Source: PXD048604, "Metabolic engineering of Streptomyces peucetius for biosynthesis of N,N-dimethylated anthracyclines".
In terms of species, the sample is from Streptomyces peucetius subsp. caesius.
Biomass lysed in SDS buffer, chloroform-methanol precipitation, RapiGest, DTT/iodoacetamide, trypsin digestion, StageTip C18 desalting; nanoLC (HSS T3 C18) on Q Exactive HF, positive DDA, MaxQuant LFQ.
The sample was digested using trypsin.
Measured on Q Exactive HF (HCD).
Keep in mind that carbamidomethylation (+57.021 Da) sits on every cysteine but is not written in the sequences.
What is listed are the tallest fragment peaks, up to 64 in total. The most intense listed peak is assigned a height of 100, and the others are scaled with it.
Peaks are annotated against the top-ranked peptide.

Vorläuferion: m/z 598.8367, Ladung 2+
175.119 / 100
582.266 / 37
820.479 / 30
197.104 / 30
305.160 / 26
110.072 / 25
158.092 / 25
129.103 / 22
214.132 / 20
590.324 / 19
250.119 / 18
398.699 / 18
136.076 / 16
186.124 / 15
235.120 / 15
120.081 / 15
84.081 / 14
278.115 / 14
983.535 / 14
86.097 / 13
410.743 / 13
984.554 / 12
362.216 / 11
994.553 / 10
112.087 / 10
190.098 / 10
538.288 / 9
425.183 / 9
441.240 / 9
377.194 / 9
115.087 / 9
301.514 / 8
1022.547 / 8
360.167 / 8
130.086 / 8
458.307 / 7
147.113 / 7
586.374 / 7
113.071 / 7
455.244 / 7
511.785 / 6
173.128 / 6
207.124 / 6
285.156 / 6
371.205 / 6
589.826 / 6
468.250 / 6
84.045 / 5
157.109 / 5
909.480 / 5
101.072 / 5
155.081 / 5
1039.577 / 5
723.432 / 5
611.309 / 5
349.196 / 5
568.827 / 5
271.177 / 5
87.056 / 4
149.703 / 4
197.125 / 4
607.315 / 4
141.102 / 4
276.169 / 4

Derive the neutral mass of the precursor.
The calculation (m/z − 1.00728) × 2 returns 1195.659 Da.

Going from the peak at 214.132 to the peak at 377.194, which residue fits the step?
Observed 163.062, residue mass 163.063, matched to tyrosine (Y).

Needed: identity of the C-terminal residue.
Arginine (R)

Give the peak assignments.
y1 +R: 175.119
y4 +GLL: 458.307
y5 +Q: 586.374
y6 +H: 723.432
y6++: 362.216
y7 +P: 820.479
y7++: 410.743
y8 +Y: 983.535
b2 +GR: 214.132
b3 +Y: 377.194
b5 +PH: 611.309
b7++ +QG: 398.699
b8 +L: 909.480
b8++: 455.244
b9 +L: 1022.547
b9++: 511.785
y1-H2O: 157.109
y1-NH3: 158.092
y2-NH3: 271.177
b2-NH3: 197.104
b3-NH3: 360.167
a3: 349.196
parent-H2O++: 589.826
parent-NH3++: 590.324
internal PH-CO: 207.124
internal PH: 235.120
immonium Q-NH3: 84.045
immonium L/I: 86.097
immonium Q: 101.072
immonium H: 110.072
immonium R-NH3: 112.087
immonium Y: 136.076

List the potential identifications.
GRYPHQGLLR
Posterior probability: 99%
Not ruled out: none found

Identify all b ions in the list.
b2, b3, b5, b7, b8 and b9.

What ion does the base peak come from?
m/z 175.119 is labelled y1, which refers to the last residue (R), charge 1+.